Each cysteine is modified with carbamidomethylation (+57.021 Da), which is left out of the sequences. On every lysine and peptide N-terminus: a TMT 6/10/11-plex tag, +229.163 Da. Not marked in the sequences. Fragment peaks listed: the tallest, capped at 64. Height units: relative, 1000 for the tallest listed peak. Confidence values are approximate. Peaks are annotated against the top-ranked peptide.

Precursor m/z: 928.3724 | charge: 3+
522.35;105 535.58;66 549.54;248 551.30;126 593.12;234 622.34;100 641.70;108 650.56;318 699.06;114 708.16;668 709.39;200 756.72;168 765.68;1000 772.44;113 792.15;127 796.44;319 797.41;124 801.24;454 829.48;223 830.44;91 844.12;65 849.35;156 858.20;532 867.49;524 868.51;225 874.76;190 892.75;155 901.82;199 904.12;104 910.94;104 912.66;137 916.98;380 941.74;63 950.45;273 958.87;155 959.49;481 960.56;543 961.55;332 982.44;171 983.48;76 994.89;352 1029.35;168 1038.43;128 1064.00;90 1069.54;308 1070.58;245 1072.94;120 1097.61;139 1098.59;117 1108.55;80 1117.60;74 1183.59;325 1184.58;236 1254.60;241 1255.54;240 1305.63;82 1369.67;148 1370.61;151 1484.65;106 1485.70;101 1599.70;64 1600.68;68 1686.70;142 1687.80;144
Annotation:
551.30 y4
622.34 y5 +A
709.39 y6 +S
796.44 y7 +S
867.49 y8 +A
982.44 y9 +D
1069.54 y10 +S
535.58 y10²⁺
1183.59 y11 +N
1254.60 y12 +A
1369.67 y13 +D
1484.65 y14 +D
1599.70 y15 +D
1686.70 y16 +S
844.12 y16²⁺
912.66 y17²⁺ +H
522.35 b2 +YE
772.44 b4 +SY
829.48 b5 +G
960.56 b6 +M
1097.61 b7 +H
549.54 b7²⁺
593.12 b8²⁺ +S
650.56 b9²⁺ +D
708.16 b10²⁺ +D
765.68 b11²⁺ +D
801.24 b12²⁺ +A
858.20 b13²⁺ +N
901.82 b14²⁺ +S
958.87 b15²⁺ +D
994.89 b16²⁺ +A
797.41 y7 isotope
830.44 b5 isotope
868.51 y8 isotope
961.55 b6 isotope
983.48 y9 isotope
1070.58 y10 isotope
1098.59 b7 isotope
1255.54 y12 isotope
1370.61 y13 isotope
1485.70 y14 isotope
1687.80 y16 isotope
Matches:
1. YESYGMHSDDDANSDASSACSER [99%]
Elemental formula: C107[13C]4H164N31[15N]O48S2
Theoretical neutral mass: 2782.0922 Da
Intensity explained: 75%
Cleavages seen: 17 of 22
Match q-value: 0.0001
Residues the ladder does not order: Y1-E2, S3-Y4, C20-R23

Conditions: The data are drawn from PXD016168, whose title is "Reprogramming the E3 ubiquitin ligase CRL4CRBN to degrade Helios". Sampled organism(s): Homo sapiens. Experimental condition: run type: fraction series; strain: Jurkat; material: cells; health: T-cell acute lymphoblastic leukemia cell line; time: 4 hours; tmt channels: vehicle (DMSO) x3, ALV1 1 µM, ALV2 1 µM; fraction: 21. enzyme=trypsin. Fragmentation by CID; spectra measured on Orbitrap Fusion Lumos. Fragment masses are of low resolution, good to about 0.5 m/z.